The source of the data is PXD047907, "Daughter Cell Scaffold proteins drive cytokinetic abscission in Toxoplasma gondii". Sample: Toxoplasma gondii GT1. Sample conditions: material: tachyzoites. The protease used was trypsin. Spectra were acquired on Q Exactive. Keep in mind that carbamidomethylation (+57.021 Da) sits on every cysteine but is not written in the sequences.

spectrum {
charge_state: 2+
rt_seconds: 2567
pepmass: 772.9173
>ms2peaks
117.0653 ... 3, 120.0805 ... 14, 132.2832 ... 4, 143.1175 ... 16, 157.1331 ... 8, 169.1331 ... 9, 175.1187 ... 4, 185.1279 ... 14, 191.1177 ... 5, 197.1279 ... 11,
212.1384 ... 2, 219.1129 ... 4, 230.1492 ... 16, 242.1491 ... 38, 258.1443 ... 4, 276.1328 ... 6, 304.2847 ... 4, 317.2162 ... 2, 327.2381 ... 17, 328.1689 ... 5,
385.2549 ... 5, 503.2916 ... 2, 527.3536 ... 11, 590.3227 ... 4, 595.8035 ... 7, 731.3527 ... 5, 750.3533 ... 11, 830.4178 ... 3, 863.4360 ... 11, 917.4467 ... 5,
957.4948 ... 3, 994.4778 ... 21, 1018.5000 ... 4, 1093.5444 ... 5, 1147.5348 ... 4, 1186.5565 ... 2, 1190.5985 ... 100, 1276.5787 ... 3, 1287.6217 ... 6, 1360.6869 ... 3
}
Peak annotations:
ion	m/z
y1 +R	175.1187
y5	503.2916
y6 +S	590.3227
y7 +C	750.3533
y8 +L	863.4360
y9 +M	994.4778
y10 +V	1093.5444
y11 +P	1190.5985
y11 2+	595.8035
b2 +AL	185.1279
b3 +G	242.1491
a2	157.1331
int. PV-CO	169.1331
int. PV	197.1279
int. PVM	328.1689
Likeliest peptide: ALGIPVMLCSTAGVR, probability 99%
Calculated mass: 1543.8215 Da | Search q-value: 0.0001 | Precursor neutral mass: 1543.820 Da | Order not shown by the fragments: A1-L2, T11-V14